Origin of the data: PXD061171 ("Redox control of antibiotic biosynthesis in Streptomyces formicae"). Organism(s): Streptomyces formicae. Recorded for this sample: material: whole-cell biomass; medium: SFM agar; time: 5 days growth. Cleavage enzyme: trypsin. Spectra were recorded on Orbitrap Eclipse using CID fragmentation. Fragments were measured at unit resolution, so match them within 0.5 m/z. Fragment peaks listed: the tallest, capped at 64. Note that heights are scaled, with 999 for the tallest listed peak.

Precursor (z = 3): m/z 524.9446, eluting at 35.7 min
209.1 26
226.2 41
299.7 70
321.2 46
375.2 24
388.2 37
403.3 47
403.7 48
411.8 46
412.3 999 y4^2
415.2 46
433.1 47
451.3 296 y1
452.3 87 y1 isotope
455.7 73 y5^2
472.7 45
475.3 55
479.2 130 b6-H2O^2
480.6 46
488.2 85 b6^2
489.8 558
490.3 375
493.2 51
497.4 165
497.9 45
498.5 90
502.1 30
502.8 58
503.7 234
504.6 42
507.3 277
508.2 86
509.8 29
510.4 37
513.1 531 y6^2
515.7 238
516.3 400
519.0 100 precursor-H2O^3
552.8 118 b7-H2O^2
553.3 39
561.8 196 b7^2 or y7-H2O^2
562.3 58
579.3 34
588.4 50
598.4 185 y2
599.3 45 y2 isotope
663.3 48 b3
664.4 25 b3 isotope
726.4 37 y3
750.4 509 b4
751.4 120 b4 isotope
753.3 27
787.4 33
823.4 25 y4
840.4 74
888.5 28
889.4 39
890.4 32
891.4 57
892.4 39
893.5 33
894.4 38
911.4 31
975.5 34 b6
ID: (+304.21)-QDDSPQM(+15.99)K(+304.21)
Estimated confidence: very high
Lower-ranked matches: -
Modifications: a TMTpro tag on the N-terminus, oxidation on M7 and a TMTpro tag on K8
Elemental formula: C53[13C]14H111N13[15N]4O23S
Mass error: +0.6 ppm
Intensity explained: 48%
Bond coverage: 6 of 7
Observed mass: 1571.812 Da